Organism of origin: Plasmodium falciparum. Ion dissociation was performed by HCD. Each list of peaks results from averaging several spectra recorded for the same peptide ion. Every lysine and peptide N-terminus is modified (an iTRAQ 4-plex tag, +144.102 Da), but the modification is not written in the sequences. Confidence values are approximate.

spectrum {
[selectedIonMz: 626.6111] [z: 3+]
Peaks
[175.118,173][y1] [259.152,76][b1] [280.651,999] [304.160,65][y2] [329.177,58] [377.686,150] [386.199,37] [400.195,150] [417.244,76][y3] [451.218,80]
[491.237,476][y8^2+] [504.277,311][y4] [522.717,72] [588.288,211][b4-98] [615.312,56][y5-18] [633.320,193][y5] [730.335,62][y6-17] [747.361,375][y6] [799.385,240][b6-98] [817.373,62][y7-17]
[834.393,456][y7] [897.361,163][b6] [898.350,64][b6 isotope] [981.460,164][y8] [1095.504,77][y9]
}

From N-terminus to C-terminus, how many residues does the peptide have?
Residue count: 14.

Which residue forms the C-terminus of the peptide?
It is arginine (R).

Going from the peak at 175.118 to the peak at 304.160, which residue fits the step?
Gap of 129.042 observed, consistent with residue mass 129.043 for glutamate (E).

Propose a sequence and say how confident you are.
NYS[Phospho]PPNFSNESIER 0.99